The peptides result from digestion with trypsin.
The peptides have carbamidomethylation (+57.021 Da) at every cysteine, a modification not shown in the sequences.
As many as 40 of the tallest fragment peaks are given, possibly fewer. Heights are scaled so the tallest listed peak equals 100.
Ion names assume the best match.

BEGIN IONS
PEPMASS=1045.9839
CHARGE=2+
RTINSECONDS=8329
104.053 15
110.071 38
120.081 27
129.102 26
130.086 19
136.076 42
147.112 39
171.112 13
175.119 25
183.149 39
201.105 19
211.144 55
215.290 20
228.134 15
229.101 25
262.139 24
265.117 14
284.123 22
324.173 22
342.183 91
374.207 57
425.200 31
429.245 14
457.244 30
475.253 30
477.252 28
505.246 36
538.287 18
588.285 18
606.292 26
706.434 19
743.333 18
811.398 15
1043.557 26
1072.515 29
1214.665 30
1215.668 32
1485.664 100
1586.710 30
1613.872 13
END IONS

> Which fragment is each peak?
147.112 = y1 | 262.139 = y2 | 425.200 = y3 | 538.287 = y4 | 811.398 = y6 | 1072.515 = y9 | 1485.664 = y13 | 743.333 = y13(2+) | 1586.710 = y14 | 229.101 = b2 | 342.183 = b3 | 505.246 = b4 | 606.292 = b5 | 129.102 = y1-H2O | 130.086 = y1-NH3 | 324.173 = b3-H2O | 588.285 = b5-H2O | 201.105 = a2 | 477.252 = a4 | 183.149 = internal PL-CO | 211.144 = internal PL | 265.117 = internal YT | 374.207 = internal PLY | 475.253 = internal PLYT | 104.053 = imm. M | 120.081 = imm. F | 136.076 = imm. Y

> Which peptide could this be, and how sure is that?
MPLYTPSNDGGFCLLYDK [secure]

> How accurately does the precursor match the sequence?
By calculation the m/z is 1045.9817, which means an error of +2.1 ppm.

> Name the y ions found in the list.
y1, y2, y3, y4, y6, y9, y13 and y14.